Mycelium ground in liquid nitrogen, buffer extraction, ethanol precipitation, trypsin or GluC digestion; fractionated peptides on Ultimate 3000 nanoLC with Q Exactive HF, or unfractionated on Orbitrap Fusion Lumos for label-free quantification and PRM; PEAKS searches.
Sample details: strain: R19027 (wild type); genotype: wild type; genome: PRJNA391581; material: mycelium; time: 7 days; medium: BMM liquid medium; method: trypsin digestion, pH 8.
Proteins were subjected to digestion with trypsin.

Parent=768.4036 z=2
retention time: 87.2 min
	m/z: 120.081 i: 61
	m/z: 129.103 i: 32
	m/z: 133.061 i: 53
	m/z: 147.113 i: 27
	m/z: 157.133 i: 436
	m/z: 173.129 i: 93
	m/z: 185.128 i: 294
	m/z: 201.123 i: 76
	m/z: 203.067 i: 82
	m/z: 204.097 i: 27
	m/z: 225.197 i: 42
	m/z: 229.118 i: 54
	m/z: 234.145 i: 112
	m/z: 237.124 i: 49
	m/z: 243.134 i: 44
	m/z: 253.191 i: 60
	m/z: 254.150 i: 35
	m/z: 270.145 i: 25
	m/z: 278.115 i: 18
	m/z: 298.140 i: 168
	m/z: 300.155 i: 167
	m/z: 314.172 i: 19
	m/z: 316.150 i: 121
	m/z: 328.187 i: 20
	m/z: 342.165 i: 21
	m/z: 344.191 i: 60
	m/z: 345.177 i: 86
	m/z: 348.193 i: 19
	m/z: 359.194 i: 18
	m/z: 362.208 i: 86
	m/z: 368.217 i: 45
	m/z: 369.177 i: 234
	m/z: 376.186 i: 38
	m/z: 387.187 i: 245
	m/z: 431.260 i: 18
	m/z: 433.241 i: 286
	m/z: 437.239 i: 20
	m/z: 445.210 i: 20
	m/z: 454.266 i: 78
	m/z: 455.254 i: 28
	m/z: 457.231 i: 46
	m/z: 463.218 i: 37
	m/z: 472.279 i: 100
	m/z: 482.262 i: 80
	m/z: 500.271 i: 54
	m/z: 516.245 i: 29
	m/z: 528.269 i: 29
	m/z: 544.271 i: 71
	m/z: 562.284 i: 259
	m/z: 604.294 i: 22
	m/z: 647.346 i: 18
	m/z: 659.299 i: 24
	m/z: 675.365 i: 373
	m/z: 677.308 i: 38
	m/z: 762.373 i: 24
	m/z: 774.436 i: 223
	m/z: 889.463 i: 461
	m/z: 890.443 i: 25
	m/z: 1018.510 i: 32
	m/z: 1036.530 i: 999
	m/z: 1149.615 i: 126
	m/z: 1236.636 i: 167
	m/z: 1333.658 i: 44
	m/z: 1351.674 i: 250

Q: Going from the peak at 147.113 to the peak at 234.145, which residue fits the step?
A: The residue matching the gap of 87.032 is serine (S), residue mass 87.032.

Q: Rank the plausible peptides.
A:
* ALDSLFDVLEAQSK, 99%

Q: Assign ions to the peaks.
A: y9 (1036.530); y8 (889.463); a2 (157.133); y6 (675.365); b2 (185.128); y4 (433.241); y5 (562.284); y12 (1351.674); b4 (387.187); b4-H2O (369.177); y7 (774.436); int(LDS-H2O) (298.140); b3 (300.155); y11 (1236.636); y10 (1149.615); int(LDS) (316.150); y2 (234.145); a5 (472.279); int(SL-CO) (173.129); y3-NH3 (345.177); int(DS) (203.067); b5-H2O (482.262); int(SL) (201.123); y5-H2O (544.271); immonium F (120.081); y3-H2O (344.191); int(LD) (229.118); b5 (500.271); int(DVLE) (457.231); y12-H2O (1333.658); int(LE) (243.134); int(LFD) (376.186); int(DSLF) (463.218); y1-H2O (129.103); y1 (147.113); b7 (762.373); int(DVL) (328.187); int(LEA) (314.172); int(SLF) (348.193); b6 (647.346); a4 (359.194)

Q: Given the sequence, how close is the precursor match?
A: Taking 768.4012 as the calculated m/z, the error equals +3.1 ppm.

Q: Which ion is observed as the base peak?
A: The peak at m/z 1036.530 is y9: the last 9 residues (FDVLEAQSK), charge 1+.

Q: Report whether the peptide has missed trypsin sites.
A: No.